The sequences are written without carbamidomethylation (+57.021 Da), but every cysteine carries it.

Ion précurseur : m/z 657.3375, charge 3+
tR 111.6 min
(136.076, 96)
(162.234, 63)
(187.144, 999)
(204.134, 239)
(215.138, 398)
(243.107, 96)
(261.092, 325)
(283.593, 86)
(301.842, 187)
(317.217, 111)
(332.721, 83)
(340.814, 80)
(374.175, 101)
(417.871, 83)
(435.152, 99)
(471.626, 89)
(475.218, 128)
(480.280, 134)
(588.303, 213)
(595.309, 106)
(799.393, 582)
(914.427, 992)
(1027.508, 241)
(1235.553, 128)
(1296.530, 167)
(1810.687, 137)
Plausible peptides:
#1 TLMELLNQLDGFDYLGK, probability 0.99
Precursor mass error: +2.0 ppm
Cleavages seen: 10 of 16
Neutral mass: 1968.991 Da
Ion assignments: y2 at 204.134, y3 at 317.217, y4 at 480.280, y5 at 595.309, y7 at 799.393, y8 at 914.427, y9 at 1027.508, b2 at 215.138, b4 at 475.218, b5 at 588.303, a2 at 187.144, internal NQ at 243.107, internal ME at 261.092, internal LME at 374.175, internal DGFD at 435.152, immonium Y at 136.076

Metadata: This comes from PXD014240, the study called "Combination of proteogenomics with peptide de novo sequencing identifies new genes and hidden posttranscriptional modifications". The specimen is from Sordaria macrospora. Sample details: strain: R19027 (wild type); genotype: wild type; genome: PRJNA391581; material: mycelium; time: 7 days; medium: BMM liquid medium; method: trypsin digestion, pH 8. The peptides come from proteins digested with trypsin.